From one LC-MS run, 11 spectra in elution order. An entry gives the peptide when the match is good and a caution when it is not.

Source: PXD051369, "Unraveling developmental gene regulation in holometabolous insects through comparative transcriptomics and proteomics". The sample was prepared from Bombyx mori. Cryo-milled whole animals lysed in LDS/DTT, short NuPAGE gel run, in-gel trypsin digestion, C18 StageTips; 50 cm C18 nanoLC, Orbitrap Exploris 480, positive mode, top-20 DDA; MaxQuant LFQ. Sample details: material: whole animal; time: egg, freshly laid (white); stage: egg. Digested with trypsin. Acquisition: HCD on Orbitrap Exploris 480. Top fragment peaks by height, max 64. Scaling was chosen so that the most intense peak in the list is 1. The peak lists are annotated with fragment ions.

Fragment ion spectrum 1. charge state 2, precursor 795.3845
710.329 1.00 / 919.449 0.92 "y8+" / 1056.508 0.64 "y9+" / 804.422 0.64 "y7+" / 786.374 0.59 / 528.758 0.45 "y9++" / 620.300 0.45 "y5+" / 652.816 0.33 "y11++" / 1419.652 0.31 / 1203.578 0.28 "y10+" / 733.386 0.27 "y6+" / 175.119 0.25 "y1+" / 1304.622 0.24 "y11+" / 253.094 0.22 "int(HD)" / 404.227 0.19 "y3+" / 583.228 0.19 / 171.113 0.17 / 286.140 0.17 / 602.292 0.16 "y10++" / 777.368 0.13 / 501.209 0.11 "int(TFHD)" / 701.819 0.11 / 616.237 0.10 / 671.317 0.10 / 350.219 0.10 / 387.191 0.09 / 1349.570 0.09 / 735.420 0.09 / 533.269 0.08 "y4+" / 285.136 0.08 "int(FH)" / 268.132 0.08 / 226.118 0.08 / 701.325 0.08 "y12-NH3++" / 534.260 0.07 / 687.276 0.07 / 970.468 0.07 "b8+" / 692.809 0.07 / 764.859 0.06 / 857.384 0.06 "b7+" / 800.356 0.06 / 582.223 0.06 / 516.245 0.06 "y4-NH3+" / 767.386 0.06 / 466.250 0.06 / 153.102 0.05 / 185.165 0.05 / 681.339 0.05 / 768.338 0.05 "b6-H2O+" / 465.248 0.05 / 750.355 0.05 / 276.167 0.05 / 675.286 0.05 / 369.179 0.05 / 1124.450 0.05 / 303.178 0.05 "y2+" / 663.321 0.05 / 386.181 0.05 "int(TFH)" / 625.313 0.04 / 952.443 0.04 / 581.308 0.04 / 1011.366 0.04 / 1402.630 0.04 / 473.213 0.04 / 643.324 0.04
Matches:
  [+43.0058]-KNTFHDAISETQR 0.85
PTMs: carbamylation on the N-terminus; Mass error: -3.1 ppm; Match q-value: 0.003; Protein's organism: Bombyx mori; Order not shown by the fragments: K1-N2

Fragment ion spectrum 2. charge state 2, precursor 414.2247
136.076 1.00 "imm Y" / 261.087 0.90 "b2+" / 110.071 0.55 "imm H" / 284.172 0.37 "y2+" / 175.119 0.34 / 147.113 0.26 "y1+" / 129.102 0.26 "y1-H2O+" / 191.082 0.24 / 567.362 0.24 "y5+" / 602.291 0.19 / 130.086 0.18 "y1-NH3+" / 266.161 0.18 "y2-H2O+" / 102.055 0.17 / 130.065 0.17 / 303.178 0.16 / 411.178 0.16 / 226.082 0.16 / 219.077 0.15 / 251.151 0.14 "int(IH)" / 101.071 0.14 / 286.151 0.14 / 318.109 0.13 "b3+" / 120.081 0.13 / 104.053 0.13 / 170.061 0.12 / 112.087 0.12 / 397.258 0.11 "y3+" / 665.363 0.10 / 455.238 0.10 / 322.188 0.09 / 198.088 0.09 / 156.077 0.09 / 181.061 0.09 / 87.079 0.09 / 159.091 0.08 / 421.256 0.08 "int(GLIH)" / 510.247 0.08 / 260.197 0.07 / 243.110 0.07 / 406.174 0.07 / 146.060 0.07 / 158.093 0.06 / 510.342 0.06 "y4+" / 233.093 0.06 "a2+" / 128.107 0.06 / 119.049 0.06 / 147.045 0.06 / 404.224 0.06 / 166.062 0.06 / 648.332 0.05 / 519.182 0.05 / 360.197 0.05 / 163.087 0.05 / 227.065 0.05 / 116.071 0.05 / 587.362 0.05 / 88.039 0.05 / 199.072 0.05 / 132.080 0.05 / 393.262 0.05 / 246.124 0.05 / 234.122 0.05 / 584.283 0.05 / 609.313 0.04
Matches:
  YN[-17.0265]GLIHK 0.75

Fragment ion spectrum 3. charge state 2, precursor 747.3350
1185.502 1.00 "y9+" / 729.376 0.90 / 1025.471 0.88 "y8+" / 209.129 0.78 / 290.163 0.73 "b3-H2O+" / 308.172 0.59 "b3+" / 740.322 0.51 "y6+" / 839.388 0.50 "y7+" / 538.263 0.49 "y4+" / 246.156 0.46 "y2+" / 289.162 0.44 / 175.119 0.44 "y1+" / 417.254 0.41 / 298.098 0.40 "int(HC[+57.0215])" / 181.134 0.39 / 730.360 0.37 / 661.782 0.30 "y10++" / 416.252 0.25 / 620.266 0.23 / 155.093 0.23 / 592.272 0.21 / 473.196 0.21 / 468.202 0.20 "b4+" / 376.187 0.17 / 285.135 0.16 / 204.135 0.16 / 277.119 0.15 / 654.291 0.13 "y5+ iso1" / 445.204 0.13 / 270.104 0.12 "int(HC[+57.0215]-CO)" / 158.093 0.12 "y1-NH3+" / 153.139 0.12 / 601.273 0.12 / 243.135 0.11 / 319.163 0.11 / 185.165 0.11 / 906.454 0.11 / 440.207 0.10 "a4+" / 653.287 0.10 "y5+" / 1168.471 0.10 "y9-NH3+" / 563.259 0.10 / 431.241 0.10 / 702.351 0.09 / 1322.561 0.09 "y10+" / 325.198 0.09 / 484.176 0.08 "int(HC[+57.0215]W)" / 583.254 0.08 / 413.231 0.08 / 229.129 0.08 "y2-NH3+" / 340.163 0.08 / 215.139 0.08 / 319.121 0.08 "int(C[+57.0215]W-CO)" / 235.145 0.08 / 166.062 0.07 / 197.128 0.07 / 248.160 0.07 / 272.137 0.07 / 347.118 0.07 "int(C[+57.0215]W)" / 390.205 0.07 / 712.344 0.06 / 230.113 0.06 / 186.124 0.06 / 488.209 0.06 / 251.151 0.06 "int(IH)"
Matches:
  GIHC[+57.0215]WVSDYEAR selected as M+1 0.99
PTMs: carbamidomethylation on C4; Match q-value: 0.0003; Protein's organism: Bombyx mori; Order not shown by the fragments: G1-I2, Y9-E10

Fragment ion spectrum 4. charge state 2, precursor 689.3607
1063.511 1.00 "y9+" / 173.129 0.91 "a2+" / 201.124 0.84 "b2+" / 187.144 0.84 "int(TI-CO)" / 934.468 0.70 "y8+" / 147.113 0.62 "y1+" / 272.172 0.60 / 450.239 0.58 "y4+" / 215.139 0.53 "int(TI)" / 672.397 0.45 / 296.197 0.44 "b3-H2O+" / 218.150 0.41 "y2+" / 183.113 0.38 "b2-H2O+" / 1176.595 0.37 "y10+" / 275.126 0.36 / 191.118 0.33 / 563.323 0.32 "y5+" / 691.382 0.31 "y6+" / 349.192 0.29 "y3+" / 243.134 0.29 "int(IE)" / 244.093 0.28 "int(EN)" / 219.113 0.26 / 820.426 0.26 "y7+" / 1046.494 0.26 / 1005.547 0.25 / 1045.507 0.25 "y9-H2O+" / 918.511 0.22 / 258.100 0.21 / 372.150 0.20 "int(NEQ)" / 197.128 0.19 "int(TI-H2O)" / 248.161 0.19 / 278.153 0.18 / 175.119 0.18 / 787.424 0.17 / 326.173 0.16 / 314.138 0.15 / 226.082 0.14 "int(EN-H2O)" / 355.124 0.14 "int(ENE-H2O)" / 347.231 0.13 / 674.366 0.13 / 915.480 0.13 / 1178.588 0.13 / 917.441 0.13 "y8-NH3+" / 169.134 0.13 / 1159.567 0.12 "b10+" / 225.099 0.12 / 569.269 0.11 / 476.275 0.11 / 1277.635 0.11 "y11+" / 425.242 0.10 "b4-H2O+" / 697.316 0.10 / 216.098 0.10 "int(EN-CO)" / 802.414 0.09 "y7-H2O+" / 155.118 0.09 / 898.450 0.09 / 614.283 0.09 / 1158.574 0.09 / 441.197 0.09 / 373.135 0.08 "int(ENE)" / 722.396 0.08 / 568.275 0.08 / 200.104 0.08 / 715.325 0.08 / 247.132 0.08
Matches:
  VTIENEQLTMAK selected as M+1 0.99
PTMs: none; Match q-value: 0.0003; Protein's organism: Bombyx mori; Order not shown by the fragments: none

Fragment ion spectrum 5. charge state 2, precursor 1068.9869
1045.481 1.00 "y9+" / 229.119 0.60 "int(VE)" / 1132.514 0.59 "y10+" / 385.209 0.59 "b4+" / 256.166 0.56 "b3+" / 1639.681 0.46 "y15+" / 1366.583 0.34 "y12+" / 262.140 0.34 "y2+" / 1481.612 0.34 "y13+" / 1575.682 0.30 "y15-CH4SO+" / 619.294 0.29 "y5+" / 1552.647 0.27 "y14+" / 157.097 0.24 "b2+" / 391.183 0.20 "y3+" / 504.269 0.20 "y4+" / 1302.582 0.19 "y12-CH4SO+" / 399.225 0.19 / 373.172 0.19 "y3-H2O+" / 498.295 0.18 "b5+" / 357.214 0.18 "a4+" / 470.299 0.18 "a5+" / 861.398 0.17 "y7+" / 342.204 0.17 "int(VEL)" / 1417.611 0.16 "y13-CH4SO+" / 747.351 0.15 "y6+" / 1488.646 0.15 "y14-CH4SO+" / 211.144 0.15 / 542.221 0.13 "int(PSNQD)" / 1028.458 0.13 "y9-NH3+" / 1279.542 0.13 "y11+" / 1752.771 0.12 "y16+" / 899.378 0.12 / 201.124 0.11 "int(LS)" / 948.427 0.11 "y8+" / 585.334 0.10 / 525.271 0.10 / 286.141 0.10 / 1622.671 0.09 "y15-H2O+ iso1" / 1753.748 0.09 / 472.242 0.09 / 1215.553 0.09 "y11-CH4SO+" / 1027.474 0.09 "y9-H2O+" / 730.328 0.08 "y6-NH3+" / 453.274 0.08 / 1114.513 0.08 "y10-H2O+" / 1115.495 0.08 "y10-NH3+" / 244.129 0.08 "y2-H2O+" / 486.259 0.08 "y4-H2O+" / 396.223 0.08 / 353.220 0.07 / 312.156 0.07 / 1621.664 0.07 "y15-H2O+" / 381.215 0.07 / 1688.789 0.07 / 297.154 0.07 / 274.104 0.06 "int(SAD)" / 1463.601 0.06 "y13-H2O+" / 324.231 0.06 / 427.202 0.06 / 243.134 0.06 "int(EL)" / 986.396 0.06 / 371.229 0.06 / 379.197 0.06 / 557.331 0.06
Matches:
  GVVELSADSM[+15.9949]SPSNQDLEDK 0.99
PTMs: oxidation on M10; Mass error: +3.0 ppm; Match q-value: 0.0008; Peptide ends: one end was not made by the enzyme; Order not shown by the fragments: G1-V2, D19-K20

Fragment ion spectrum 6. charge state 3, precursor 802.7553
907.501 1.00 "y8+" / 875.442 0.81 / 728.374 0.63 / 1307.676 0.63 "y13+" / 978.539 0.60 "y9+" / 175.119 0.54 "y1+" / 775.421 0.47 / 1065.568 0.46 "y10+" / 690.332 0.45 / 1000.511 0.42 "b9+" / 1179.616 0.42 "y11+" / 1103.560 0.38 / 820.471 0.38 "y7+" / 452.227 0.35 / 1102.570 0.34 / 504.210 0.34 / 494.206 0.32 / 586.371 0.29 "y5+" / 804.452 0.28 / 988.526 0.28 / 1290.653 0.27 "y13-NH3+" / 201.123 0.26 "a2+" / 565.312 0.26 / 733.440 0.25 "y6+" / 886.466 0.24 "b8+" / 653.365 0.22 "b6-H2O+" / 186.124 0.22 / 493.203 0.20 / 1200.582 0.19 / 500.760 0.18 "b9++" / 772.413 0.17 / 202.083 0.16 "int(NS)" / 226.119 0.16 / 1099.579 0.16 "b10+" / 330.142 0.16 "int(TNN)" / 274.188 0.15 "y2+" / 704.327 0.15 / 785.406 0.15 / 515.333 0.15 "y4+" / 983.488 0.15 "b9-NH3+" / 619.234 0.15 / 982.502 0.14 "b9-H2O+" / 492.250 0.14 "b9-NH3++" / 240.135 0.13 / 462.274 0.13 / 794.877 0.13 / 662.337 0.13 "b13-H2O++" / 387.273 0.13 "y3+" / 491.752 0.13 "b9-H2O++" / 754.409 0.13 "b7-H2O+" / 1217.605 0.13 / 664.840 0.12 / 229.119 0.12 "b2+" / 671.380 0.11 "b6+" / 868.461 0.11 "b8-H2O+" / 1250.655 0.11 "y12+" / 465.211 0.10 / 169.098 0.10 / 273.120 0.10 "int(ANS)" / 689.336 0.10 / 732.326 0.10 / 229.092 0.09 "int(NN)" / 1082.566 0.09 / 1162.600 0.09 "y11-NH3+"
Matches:
  EVAK[+57.0215]SVTNNVGANSASSFAQLVR 0.70

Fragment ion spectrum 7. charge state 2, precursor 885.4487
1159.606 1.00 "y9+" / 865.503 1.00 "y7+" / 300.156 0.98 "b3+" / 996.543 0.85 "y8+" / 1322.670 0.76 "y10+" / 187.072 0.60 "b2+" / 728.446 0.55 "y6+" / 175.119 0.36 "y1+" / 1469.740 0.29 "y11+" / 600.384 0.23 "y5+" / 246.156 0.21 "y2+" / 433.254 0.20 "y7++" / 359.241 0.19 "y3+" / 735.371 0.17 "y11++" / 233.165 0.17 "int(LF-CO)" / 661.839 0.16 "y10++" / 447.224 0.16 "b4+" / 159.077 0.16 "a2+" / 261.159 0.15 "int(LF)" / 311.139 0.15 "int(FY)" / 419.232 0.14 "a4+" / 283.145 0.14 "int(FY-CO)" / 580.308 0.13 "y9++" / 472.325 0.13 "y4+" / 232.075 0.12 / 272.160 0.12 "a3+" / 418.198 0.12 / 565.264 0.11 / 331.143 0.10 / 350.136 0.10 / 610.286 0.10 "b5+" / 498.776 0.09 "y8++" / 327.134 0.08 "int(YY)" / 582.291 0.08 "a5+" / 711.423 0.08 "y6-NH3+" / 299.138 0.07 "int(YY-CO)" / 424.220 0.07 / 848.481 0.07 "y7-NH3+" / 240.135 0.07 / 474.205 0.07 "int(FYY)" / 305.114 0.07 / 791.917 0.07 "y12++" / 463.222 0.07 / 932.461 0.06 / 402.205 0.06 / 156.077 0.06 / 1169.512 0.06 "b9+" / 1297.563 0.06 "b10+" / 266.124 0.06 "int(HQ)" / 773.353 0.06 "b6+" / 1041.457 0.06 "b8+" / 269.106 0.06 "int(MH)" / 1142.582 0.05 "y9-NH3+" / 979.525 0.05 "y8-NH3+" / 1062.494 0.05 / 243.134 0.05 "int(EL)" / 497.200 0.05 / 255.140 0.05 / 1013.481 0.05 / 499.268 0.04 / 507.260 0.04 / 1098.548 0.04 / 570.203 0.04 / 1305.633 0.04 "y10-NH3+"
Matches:
  GELFYYMHQQIIAR selected as M+1 0.99
PTMs: none; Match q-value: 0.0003; Order not shown by the fragments: G1-E2

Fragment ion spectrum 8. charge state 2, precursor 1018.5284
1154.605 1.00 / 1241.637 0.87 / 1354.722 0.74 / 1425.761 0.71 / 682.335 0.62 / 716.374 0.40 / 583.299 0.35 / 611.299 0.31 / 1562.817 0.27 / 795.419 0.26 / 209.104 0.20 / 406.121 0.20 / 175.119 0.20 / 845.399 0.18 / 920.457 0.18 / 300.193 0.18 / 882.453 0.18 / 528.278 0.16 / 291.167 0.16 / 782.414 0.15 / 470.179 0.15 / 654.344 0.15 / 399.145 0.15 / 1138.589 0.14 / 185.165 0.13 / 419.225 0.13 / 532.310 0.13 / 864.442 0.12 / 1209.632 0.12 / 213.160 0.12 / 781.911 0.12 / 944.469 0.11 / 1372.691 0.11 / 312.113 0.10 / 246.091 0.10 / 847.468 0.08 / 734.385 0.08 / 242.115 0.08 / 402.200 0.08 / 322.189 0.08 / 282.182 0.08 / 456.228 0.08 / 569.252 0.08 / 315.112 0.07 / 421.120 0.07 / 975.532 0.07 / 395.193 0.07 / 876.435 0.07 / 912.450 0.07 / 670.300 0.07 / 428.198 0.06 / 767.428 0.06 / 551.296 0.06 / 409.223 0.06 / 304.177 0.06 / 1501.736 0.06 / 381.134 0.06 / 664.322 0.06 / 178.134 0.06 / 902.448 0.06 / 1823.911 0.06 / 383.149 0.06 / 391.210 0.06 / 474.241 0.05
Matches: none found

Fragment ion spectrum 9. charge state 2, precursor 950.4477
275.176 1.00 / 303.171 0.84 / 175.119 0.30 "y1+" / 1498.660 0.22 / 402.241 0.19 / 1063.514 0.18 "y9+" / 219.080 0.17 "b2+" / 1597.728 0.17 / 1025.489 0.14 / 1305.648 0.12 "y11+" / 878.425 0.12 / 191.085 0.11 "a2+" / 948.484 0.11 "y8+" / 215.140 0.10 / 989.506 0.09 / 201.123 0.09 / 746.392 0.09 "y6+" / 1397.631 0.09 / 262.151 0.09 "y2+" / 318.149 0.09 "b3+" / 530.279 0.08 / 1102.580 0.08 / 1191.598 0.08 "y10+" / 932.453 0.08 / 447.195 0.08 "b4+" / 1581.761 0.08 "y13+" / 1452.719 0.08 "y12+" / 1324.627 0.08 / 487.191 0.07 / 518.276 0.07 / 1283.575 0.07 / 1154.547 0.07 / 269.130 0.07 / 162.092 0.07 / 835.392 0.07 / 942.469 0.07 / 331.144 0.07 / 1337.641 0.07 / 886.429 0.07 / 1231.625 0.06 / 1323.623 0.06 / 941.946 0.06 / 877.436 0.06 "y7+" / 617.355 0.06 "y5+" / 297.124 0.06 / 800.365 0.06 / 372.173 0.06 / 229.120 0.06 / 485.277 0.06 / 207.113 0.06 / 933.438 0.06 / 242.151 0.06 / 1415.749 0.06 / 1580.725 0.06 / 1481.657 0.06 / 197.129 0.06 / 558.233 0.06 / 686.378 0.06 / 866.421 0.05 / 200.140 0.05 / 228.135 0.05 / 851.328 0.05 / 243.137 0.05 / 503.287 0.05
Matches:
  SMVEFNKDAMELLESR selected as M+1 0.90
PTMs: none; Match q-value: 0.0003; Protein's organism: Bombyx mori; Order not shown by the fragments: S1-M2, L12-E14

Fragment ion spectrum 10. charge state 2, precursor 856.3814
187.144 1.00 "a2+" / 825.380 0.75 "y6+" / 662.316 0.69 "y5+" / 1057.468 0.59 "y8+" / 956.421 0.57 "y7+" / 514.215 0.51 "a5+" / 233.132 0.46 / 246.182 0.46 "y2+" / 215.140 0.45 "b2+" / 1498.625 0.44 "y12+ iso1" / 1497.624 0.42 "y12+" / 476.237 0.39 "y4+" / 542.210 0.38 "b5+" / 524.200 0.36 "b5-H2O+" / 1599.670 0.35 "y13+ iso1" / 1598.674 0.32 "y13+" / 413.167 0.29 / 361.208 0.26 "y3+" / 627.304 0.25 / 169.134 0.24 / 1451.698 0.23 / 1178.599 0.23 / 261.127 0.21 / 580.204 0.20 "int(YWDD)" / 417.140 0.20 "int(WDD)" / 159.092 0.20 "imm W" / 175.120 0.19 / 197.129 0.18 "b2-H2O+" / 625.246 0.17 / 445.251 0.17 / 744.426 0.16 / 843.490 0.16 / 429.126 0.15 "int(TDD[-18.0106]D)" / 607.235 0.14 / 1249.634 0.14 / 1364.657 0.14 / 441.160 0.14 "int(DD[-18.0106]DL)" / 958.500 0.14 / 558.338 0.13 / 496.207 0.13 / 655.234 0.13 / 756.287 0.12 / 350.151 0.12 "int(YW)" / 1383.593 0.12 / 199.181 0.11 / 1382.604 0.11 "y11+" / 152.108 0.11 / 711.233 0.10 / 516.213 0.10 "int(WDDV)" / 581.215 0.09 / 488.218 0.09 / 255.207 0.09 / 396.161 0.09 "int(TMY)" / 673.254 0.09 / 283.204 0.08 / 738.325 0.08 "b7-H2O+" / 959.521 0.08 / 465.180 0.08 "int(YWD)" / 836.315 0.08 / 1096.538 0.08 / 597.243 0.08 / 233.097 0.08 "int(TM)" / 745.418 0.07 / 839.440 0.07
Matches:
  ITDD[-18.0106]DLTMYWDDVK 0.35
  ITDDD[-18.0106]LTMYWDDVK 0.35
  ITD[-18.0106]DDLTMYWDDVK 0.15

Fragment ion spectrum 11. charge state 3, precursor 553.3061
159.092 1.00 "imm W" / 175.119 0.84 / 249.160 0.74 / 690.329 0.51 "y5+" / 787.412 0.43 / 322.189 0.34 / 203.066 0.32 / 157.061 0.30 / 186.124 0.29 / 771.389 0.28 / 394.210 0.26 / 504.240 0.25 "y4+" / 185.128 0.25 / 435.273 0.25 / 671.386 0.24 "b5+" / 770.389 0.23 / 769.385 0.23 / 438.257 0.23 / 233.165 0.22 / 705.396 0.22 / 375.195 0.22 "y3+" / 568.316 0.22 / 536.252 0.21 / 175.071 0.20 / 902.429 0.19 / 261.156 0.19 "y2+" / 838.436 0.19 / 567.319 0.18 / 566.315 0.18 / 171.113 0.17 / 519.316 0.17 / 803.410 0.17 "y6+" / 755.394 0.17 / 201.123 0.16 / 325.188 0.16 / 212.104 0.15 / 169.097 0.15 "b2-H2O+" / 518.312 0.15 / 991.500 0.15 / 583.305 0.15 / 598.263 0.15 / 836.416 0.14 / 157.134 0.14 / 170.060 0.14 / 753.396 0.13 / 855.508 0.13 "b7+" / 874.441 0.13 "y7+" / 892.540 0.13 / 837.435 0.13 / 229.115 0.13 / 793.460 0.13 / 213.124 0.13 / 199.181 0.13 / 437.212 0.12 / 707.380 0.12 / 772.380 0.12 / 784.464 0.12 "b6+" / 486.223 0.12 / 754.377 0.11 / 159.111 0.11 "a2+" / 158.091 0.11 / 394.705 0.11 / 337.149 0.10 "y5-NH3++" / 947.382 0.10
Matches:
  VSWK[+57.0215]LIALWENNK 0.55
  [+57.0215]-VSWKLIALWENNK 0.15